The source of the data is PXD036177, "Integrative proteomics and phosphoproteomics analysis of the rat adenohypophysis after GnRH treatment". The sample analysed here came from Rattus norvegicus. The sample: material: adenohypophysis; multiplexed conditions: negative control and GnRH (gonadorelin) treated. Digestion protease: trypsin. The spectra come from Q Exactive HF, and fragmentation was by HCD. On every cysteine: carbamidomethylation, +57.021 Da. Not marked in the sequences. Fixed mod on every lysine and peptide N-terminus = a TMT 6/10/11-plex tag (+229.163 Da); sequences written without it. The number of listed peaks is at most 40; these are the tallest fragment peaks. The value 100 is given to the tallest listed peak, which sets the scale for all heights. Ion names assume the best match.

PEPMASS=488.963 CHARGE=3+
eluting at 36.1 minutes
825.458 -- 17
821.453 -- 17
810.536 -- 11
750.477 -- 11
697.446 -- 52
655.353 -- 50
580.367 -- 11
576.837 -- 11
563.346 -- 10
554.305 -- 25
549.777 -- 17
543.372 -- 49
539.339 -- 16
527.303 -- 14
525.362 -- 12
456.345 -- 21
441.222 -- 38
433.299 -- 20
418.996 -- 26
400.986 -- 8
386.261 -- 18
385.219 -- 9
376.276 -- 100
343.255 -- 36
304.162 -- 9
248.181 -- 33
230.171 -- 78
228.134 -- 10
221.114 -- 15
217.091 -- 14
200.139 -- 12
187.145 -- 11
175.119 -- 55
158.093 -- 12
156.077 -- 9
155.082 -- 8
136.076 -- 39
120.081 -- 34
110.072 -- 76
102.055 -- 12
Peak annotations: y1 (175.119), y2 (304.162), y3 (441.222), y3^2 (221.114), y4 (554.305), y5 (655.353), y7 (825.458), b1 (343.255), b3 (543.372), b5 (697.446), b6 (810.536), y1-NH3 (158.093), b3-H2O (525.362), int. PG (155.082), imm. E (102.055), imm. H (110.072), whole tag (230.171)
Top hit: ILSPGLTIHER, very strong, 99%
PTMs: only the fixed ones
Calculated monoisotopic mass: 1463.8663 Da
Share of listed intensity explained: 54%
Backbone bonds with an ion: 9 of 10
Neutral mass: 1463.867 Da